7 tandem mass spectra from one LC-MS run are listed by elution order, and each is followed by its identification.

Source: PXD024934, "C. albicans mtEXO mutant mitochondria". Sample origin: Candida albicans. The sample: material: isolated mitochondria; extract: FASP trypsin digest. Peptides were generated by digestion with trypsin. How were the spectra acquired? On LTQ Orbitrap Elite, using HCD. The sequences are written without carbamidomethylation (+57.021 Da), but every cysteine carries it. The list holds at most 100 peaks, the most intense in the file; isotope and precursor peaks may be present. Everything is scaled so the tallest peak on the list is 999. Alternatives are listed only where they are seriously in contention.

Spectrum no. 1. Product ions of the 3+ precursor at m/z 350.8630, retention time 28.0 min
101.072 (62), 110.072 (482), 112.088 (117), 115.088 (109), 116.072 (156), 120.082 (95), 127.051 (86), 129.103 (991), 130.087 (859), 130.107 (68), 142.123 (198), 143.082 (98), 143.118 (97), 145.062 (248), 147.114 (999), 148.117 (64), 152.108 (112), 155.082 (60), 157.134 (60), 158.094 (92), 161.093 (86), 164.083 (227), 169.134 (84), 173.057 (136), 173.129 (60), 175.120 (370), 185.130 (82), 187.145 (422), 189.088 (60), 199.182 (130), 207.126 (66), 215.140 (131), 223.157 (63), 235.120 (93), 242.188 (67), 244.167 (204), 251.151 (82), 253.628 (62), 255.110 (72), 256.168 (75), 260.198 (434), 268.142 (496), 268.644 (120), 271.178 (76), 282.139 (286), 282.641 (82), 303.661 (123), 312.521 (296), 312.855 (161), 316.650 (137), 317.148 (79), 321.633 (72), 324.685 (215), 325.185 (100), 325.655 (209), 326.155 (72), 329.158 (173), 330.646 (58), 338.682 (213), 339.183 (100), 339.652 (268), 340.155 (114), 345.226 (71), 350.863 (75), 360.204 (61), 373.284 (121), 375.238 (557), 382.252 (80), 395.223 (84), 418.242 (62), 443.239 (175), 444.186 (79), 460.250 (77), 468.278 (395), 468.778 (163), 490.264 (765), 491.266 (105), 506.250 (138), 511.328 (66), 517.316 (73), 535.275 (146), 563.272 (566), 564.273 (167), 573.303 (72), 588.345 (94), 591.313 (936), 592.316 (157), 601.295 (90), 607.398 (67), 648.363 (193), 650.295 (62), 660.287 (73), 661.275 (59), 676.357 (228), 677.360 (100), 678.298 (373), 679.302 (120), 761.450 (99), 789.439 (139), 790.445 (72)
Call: N(deam)GDRPHLLK
Probability: 99%
Close rivals: none
Mods: deamidation on N1
Marked peaks: immonium H 110.072, immonium R-NH3 112.088, y1-H2O 129.103, y1-NH3 130.087, y1-H2O isotope 130.107, a2 145.062, y1 147.114, y1 isotope 148.117, b2 173.057, y3^2 187.145, y2-H2O 242.188, y2 260.198, y8^3 312.521, y8^3 isotope 312.855, GDR internal 329.158, b6-H2O^2 330.646, b6^2 339.652, b6^2 isotope 340.155, precursor^3 350.863, y3 373.284, y6^2 382.252, b4 444.186, y8^2 468.278, y8^2 isotope 468.778, DRPH internal 506.250, y5 607.398, b6-H2O 660.287, b6-NH3 661.275, b6 678.298, b6 isotope 679.302

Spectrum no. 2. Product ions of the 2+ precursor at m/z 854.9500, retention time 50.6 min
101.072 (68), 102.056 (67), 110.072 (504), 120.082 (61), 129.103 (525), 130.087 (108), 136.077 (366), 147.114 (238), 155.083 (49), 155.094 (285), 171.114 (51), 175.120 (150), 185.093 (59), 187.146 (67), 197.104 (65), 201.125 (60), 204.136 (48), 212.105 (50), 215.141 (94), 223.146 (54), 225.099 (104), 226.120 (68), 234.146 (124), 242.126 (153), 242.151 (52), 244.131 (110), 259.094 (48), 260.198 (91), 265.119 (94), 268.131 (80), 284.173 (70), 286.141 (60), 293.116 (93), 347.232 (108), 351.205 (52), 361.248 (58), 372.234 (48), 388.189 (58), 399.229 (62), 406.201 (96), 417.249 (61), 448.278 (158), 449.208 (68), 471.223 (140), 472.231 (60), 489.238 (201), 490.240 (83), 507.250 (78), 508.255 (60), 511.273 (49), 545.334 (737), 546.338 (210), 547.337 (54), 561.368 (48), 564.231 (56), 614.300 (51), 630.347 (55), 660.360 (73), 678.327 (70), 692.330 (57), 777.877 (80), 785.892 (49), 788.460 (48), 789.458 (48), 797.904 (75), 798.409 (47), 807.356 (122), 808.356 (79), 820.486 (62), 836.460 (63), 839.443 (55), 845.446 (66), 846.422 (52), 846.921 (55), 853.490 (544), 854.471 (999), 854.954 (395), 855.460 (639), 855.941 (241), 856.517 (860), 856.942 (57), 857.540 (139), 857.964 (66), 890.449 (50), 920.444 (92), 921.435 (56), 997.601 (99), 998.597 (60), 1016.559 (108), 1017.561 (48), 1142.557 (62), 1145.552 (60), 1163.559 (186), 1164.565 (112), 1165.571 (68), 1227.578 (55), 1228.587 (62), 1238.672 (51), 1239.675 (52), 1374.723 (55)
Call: IGYDDKDIKDPSTLK as its M+1 isotope
Probability: 99%
Close rivals: none
Mods: none
Marked peaks: y1-H2O 129.103, y1-NH3 130.087, immonium Y 136.077, y1 147.114, b2 171.114, y2 260.198, PST-H2O internal 268.131, PST internal 286.141, y3 361.248, PSTL internal 399.229, y4 448.278, b4 449.208, y5 545.334, y5 isotope 546.338, y5 2nd isotope 547.337, b5 564.231, y11^2 630.347, y6 660.360, b6 692.330, y7 788.460, y7 isotope 789.458, y14^2 797.904, y14^2 isotope 798.409, b7 807.356, b7 isotope 808.356, precursor-H2O^2 845.446, b8 920.444, y9 1016.559, y9 isotope 1017.561, b10-H2O 1145.552, b10 1163.559, b10 isotope 1164.565, b10 2nd isotope 1165.571, y12 1374.723

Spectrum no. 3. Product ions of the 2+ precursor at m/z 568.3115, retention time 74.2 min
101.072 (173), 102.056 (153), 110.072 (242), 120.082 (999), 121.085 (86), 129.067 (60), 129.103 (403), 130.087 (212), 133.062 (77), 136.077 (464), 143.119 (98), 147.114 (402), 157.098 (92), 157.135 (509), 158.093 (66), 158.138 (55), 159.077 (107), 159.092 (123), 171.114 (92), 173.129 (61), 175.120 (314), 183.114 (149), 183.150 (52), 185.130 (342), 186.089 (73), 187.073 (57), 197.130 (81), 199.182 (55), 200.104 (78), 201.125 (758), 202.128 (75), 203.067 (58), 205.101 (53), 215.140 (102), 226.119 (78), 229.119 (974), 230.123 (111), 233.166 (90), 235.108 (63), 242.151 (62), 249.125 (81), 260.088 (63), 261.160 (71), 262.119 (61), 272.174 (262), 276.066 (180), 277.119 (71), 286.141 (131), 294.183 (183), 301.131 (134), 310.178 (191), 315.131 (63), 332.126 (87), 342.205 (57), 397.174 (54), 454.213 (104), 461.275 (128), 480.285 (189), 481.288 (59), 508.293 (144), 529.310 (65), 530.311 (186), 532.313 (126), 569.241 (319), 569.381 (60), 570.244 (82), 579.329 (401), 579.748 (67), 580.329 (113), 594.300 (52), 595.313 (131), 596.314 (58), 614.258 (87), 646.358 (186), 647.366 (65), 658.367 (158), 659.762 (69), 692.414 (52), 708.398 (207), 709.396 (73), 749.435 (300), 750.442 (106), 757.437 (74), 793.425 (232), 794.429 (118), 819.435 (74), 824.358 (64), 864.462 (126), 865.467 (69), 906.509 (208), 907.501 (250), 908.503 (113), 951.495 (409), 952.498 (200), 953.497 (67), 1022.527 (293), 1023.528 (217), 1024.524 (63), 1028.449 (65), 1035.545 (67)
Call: VELFNAGGSIK as its M+1 isotope
Probability: 90%
Close rivals: none
Mods: none
Marked peaks: immonium E 102.056, immonium F 120.082, immonium F isotope 121.085, y1-H2O 129.103, y1-NH3 130.087, y1 147.114, AGG internal 186.089, a2 201.125, a2 isotope 202.128, b2 229.119, b2 isotope 230.123, b3 342.205, y5 461.275, y6 532.313, y7 646.358, y7 isotope 647.366, y8 793.425, y8 isotope 794.429, y9 906.509, y10 1035.545

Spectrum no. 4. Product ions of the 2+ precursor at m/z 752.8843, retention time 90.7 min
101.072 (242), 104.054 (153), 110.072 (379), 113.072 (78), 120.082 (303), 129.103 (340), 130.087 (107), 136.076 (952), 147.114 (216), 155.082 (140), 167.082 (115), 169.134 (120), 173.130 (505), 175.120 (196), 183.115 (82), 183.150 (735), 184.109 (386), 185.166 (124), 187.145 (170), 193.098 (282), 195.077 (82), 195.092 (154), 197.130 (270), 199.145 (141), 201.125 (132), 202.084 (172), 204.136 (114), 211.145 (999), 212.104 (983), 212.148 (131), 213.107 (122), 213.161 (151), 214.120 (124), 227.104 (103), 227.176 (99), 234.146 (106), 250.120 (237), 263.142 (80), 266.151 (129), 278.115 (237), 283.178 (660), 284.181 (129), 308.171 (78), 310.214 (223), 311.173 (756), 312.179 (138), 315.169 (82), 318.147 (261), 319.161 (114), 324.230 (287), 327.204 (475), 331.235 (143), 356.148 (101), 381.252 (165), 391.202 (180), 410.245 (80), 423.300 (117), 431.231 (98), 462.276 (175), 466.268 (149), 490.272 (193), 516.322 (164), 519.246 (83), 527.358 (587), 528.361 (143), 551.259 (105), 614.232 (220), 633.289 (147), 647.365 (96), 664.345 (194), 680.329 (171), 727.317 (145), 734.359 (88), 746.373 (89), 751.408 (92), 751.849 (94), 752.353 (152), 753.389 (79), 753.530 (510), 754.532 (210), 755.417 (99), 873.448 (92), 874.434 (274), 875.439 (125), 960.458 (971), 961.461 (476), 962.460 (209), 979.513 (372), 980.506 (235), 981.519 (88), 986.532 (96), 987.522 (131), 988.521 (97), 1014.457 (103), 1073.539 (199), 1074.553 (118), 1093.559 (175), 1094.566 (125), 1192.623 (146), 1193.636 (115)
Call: GYPLLPEEEEISK as its M+1 isotope
Probability: 85%
Close rivals: none
Mods: none
Marked peaks: y1-H2O 129.103, y1-NH3 130.087, immonium Y 136.076, y1 147.114, a2 193.098, y2 234.146, b3 318.147, b4 431.231, y6 734.359, y8 960.458, y8 isotope 961.461, y8 2nd isotope 962.460, y9 1073.539

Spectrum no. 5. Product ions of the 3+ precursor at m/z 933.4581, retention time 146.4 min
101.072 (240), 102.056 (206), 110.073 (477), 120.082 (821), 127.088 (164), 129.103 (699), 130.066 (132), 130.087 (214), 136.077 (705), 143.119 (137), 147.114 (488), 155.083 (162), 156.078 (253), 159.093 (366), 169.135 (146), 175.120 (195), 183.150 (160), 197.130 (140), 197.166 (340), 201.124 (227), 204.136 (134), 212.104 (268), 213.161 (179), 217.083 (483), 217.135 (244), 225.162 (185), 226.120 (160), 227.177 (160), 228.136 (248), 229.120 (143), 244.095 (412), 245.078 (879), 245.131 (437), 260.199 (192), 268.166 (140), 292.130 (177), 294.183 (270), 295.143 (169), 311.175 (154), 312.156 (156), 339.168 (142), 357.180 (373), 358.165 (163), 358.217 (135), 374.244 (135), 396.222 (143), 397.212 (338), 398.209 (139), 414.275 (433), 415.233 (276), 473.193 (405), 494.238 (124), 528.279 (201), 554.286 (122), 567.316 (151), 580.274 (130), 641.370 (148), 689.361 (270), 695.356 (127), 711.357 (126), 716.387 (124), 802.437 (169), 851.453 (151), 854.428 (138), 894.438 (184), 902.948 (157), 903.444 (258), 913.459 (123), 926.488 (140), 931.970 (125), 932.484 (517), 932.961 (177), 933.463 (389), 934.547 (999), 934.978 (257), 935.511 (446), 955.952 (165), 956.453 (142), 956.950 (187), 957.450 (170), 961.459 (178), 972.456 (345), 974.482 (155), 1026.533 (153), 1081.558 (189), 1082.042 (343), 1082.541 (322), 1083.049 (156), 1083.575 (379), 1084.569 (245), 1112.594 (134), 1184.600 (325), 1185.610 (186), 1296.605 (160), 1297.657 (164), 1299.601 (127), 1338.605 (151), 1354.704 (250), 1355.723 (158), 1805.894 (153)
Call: DELDYPFLPNKQDQEYLWENLK as its M+1 isotope
Probability: 95%
Close rivals: none
Mods: none
Marked peaks: immonium Q 101.072, immonium E 102.056, immonium F 120.082, y1-H2O 129.103, y1-NH3 130.087, immonium Y 136.077, y1 147.114, immonium W 159.093, a2 217.083, b2 245.078, y2 260.199, ENL-H2O internal 339.168, ENL internal 357.180, b3 358.165, PFL internal 358.217, y3 374.244, b4 473.193, y5 689.361, y6 802.437, y13^2 854.428, y14-NH3^2 894.438, y14^2 902.948, y14^2 isotope 903.444, y17^2 1081.558

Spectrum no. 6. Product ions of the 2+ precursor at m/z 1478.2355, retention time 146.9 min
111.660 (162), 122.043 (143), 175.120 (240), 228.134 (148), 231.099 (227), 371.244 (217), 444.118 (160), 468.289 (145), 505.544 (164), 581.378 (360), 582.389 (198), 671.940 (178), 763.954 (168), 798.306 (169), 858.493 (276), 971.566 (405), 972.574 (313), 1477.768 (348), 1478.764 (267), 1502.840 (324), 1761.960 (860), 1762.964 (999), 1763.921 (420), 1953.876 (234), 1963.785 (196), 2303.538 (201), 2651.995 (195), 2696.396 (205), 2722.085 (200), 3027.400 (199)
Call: TELNFNNNDMPYSTATAVLNYPLPVR as its M+1 isotope
Probability: 85%
Close rivals: none
Mods: none
Marked peaks: y1 175.120, LN internal 228.134, b2 231.099, y3 371.244, y5 581.378, y7 858.493, y8 971.566, y8 isotope 972.574, y16 1761.960, y16 isotope 1762.964

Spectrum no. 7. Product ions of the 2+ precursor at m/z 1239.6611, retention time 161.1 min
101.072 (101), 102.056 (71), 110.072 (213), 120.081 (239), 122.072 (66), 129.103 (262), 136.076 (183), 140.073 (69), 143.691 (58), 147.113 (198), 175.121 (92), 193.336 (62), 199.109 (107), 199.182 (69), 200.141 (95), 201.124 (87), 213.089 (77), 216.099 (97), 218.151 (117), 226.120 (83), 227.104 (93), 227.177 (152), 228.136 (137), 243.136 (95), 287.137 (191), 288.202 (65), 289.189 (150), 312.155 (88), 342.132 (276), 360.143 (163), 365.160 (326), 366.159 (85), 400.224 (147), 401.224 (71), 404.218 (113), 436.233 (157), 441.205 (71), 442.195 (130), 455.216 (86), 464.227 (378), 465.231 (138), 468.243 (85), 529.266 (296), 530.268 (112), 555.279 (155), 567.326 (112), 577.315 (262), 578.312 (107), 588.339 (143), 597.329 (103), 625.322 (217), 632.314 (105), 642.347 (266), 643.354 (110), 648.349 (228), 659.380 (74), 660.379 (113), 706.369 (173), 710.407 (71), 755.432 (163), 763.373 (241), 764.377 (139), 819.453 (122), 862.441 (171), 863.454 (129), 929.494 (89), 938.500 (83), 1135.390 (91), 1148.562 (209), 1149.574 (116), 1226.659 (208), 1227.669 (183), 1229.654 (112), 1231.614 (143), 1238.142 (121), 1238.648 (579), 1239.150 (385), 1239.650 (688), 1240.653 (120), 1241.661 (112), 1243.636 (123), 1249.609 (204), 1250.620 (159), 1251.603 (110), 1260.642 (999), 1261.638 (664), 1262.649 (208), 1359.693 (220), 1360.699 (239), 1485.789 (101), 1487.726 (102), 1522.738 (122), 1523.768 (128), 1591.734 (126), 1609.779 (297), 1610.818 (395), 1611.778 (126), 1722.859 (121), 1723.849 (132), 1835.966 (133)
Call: ATNLEILLSYVPESQLSTEELK as its M+1 isotope
Probability: 99%
Close rivals: none
Mods: none
Marked peaks: immonium Q 101.072, immonium E 102.056, y1-H2O 129.103, immonium Y 136.076, y1 147.113, b3 287.137, TEE-H2O internal 342.132, TEE internal 360.143, b4 400.224, b4 isotope 401.224, PESQ internal 442.195, b5 529.266, b5 isotope 530.268, PESQL internal 555.279, b6-NH3 625.322, b6 642.347, b6 isotope 643.354, y6 706.369, b7 755.432, y7 819.453, y8-H2O 929.494, y11 1260.642, y11 isotope 1261.638, y11 2nd isotope 1262.649, y12 1359.693, y12 isotope 1360.699, y13 1522.738, y14 1609.779, y15 1722.859, y15 isotope 1723.849, y16 1835.966